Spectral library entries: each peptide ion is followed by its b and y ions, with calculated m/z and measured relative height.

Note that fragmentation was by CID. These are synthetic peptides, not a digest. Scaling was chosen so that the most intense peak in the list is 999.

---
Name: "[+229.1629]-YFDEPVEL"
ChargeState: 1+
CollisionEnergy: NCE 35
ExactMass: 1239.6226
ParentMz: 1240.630
mz: [393.234,457.266,540.302,655.329,784.371,881.424,980.493,1109.535]
int: [60,10,100,999,799,80,270,589]
ion: ["b1","y4","b2","b3","b4","b5","b6","b7"]

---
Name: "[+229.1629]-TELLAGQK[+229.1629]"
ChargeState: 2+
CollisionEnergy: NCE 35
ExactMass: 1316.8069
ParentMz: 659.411
mz: [331.218,376.276,460.260,504.334,561.356,573.345,632.393,686.429,745.477,757.466,814.487,858.561,942.546,987.604]
int: [170,330,779,140,889,819,999,899,699,689,180,609,250,320]
ion: ["b1","y1","b2","y2","y3","b3","y4","b4","y5","b5","b6","y6","b7","y7"]

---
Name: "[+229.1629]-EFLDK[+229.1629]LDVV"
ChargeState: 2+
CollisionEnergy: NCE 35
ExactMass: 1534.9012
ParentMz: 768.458
mz: [359.213,506.281,546.329,589.355,602.871,619.365,660.384,709.918,734.392,802.524,917.551,1030.635,1177.703]
int: [30,20,40,20,40,210,999,130,150,110,20,20,30]
ion: ["b1","b2","b5^2+","y8^2+","b6^2+","b3","b7^2+","b8^2+","b4","y5","y6","y7","y8"]

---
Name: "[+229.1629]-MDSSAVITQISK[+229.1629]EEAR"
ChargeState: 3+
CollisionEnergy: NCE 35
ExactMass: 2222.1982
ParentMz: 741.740
mz: [246.156,361.211,375.199,431.253,474.769,476.238,504.241,531.311,563.270,595.341,645.864,650.302,702.406,721.339,751.941,787.459,820.407,830.975,860.489,861.499,874.491,925.011,932.005,933.491,948.531,989.532,1025.051,1034.539,1061.615,1162.598,1189.674,1275.682,1290.721,1362.714,1403.806,1502.874]
int: [60,50,70,20,80,230,70,60,30,80,110,60,120,999,20,40,360,40,230,120,529,260,110,210,140,420,360,909,90,20,40,50,60,10,10,10]
ion: ["y2","b1","y3","y5^2+","y6^2+","b2","y4","y7^2+","b3","y8^2+","y9^2+","b4","y10^2+","b5","y11^2+","y12^2+","b6","y13^2+","b12^2+","y5","y14^2+","b13^2+","y15^2+","b7","y6","b14^2+","b15^2+","b8","y7","b9","y8","b10","y9","b11","y10","y11"]

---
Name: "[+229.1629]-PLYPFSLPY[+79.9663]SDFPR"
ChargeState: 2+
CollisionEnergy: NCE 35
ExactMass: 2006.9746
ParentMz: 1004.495
mz: [327.223,419.240,440.307,481.194,534.267,537.736,581.252,603.370,621.299,654.787,700.423,703.313,784.845,841.387,847.492,864.329,934.524,961.382,1047.608,1074.466,1144.660,1161.498,1308.566,1387.690,1405.619,1568.682,1589.749,1681.766,1736.817,1833.870]
int: [40,310,370,20,30,60,20,689,70,40,50,30,110,80,260,110,360,879,370,250,80,190,180,130,999,160,330,30,80,110]
ion: ["b1","y3","b2","y7^2+","y4","y8^2+","y9^2+","b3","y5","y10^2+","b4","y11^2+","y12^2+","y13^2+","b5","y6","b6","y7","b7","y8","b8","y9","y10","b9","y11","y12","b11","y13","b12","b13"]

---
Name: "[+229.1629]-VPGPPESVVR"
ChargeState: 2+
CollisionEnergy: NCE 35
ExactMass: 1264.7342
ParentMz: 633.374
mz: [329.239,392.222,460.288,469.259,483.313,686.383,783.436,806.461,840.457,937.510,992.561,1091.630]
int: [370,30,80,20,20,10,30,50,20,999,20,30]
ion: ["b1","y7^2+","y4","y9^2+","b3","y6","y7","b6","y8","y9","b8","b9"]

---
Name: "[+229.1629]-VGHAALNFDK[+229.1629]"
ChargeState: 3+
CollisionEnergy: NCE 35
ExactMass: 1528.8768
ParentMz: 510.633
mz: [262.163,297.682,319.689,329.239,333.200,376.276,386.260,389.742,433.253,446.764,468.771,491.303,520.298,523.319,572.819,577.811,594.356,601.330,638.371,665.393,752.414,778.477,865.498,892.520,936.535]
int: [260,380,60,20,979,360,60,340,150,999,20,509,300,150,20,190,90,20,380,140,360,70,100,10,20]
ion: ["b3^2+","b4^2+","y3^2+","b1","b5^2+","y1","b2","b6^2+","y5^2+","b7^2+","y6^2+","y2","b8^2+","b3","y8^2+","b9^2+","b4","y9^2+","y3","b5","y4","b6","y5","b7","y6"]

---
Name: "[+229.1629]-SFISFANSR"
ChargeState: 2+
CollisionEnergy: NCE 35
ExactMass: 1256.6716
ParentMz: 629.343
mz: [262.151,297.653,317.202,341.169,376.194,397.711,447.231,464.271,471.246,577.355,594.299,664.387,681.331,794.416,811.455,882.492,941.484,996.535,1083.567]
int: [77,19,365,58,96,135,192,653,58,941,384,653,768,615,672,903,730,461,999]
ion: ["y2","y5^2+","b1","y6^2+","y3","y7^2+","y4","b2","y8^2+","b3","y5","b4","y6","y7","b5","b6","y8","b7","b8"]

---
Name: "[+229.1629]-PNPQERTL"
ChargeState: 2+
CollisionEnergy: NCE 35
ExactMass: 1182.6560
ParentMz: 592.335
mz: [233.150,372.206,389.251,441.266,476.264,518.293,526.788,538.319,666.377,743.405,795.420,857.448]
int: [54,81,405,567,999,351,513,108,297,432,621,81]
ion: ["y2","y6^2+","y3","b2","b6^2+","y4","b7^2+","b3","b4","y6","b5","y7"]

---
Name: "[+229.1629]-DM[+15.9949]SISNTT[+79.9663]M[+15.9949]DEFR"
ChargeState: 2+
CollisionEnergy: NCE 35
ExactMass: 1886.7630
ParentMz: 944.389
mz: [322.187,345.197,447.657,451.230,492.233,498.181,566.257,579.265,598.718,655.260,692.349,698.776,713.292,772.294,779.381,893.424,894.306,994.471,995.354,1109.397,1175.485,1196.429,1309.513,1322.521,1396.545,1437.548,1543.580,1566.590,1713.659]
int: [423,673,77,673,115,134,327,134,19,77,500,250,864,999,307,231,307,154,154,77,38,500,58,58,38,269,231,173,77]
ion: ["y2","b1","y6^2+","y3","b2","y7^2+","y4","b3","y9^2+","y10^2+","b4","y11^2+","y5","y12^2+","b5","b6","y6","b7","y7","y8","b8","y9","y10","b9","y11","b10","y12","b11","b12"]

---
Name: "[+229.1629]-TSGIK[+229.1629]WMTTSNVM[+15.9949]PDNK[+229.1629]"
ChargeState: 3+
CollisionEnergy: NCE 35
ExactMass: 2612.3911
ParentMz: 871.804
mz: [376.276,473.310,490.319,566.350,631.870,682.394,702.398,732.918,776.434,833.455,834.900,849.434,882.990,948.502,956.507,1062.545]
int: [67,200,533,133,200,200,866,200,133,999,200,200,866,67,866,400]
ion: ["y1","b5^2+","y2","b6^2+","b7^2+","b8^2+","y4","b9^2+","b10^2+","b11^2+","y12^2+","y5","b12^2+","y6","b13^2+","y7"]